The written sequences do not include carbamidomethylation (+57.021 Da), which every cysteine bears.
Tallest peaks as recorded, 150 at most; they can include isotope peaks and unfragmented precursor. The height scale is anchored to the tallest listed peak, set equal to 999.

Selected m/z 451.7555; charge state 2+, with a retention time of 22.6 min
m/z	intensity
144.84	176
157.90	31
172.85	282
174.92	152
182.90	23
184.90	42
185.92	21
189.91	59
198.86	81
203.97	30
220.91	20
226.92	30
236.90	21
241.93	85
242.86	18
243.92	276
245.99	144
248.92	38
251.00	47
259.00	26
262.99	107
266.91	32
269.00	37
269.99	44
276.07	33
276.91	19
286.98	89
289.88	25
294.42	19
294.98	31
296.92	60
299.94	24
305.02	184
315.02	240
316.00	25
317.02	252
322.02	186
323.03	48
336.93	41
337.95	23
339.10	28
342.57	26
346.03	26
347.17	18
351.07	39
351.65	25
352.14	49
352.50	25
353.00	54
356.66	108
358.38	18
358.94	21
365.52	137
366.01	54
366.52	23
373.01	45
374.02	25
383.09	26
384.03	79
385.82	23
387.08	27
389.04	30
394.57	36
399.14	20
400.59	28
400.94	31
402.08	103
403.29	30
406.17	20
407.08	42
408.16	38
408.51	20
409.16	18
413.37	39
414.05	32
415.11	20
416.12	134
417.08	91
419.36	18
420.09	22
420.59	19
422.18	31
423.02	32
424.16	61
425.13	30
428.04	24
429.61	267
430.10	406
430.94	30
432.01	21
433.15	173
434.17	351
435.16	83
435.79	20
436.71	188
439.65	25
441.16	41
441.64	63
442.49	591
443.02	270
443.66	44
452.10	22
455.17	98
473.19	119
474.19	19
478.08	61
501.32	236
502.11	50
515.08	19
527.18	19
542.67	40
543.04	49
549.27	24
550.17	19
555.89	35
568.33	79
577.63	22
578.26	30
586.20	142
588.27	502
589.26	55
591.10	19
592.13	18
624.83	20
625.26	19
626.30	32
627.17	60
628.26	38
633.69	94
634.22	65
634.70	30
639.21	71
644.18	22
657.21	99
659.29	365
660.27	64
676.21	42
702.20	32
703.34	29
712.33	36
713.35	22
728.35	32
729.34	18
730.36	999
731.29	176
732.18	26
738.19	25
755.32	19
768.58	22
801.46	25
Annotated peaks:
- a(2), 144.84
- b(2), 172.85
- y(1), 174.92
- b(3), 243.92
- y(2), 245.99
- a(4), 286.98
- b(4), 315.02
- y(3), 317.02
- y(8) 2+, 365.52
- b(5), 402.08
- y(4), 430.10
- y(4) M+1, 430.94
- p-H2O 2+, 442.49
- b(6)-H2O, 455.17
- b(6), 473.19
- b(6) M+1, 474.19
- y(5), 501.32
- b(7), 586.20
- y(6), 588.27
- y(6) M+1, 589.26
- b(8), 657.21
- y(7), 659.29
- y(7) M+1, 660.27
- b(9), 728.35
- b(9) M+1, 729.34
- y(8), 730.36
- y(8) M+1, 731.29
Peptide candidates:
  TAAASALAAR (very strong)
Elemental formula: C37H67N13O13 | Calculated mass: 901.4981 Da | Precursor mass error: -1.9 ppm | Explained intensity: 50% | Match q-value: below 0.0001 | Order taken from the database: T1-A2

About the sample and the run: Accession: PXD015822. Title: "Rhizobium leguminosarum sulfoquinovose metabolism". The sample was obtained from Rhizobium cf. leguminosarum. The sample: material: whole cell lysate; treatment: sulfoquinovose. Digestion protease: trypsin. Setup: LTQ Orbitrap Elite, CID. Low-resolution MS/MS; allow 0.5 m/z on fragment masses.